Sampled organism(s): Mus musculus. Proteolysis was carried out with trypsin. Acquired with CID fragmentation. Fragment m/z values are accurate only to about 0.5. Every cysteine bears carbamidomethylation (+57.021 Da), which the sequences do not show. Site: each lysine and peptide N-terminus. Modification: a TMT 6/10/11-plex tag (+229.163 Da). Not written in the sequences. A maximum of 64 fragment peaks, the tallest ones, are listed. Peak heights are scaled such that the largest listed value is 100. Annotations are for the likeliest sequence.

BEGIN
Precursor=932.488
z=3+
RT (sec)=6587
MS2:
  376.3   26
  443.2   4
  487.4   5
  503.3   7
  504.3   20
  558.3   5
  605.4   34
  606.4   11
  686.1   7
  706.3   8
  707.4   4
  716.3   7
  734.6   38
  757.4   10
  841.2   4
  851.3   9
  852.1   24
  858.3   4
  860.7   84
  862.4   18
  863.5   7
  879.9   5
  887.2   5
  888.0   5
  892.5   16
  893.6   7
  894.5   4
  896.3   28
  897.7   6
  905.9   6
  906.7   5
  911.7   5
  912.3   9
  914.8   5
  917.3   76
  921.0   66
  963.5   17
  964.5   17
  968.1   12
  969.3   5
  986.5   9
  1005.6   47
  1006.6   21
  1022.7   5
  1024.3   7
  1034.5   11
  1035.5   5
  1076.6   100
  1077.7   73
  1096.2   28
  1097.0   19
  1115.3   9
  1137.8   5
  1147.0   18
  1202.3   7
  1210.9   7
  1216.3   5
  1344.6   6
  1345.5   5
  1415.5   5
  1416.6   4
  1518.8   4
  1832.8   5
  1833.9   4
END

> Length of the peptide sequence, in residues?
Residue count: 20.

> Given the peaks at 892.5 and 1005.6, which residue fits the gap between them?
Gap 113.1: leucine or isoleucine (L/I), residue mass 113.1.

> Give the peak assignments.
{"376.3": "y1 +K", "504.3": "y2 +Q", "734.6": "y4 +ET", "862.4": "y5 +Q", "963.5": "y6 +T", "1034.5": "y7 +A", "860.7": "y13++", "896.3": "y14++ +A", "706.3": "b4", "892.5": "b5 +W", "1005.6": "b6 +L", "1076.6": "b7 +A", "1518.8": "b11", "1832.8": "b14 +DQA", "917.3": "b14++", "1147.0": "b18++", "716.3": "y4-H2O", "1022.7": "b16-H2O++", "605.4": "y3 or b3", "1096.2": "y17++ or b17++", "707.4": "b4 13C", "863.5": "y5 13C", "893.6": "b5 13C", "1006.6": "b6 13C", "1035.5": "y7 13C", "1077.7": "b7 13C", "1833.9": "b14 13C"}

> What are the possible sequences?
VYLTWLAPSEEDQATQETQK
Certainty: very high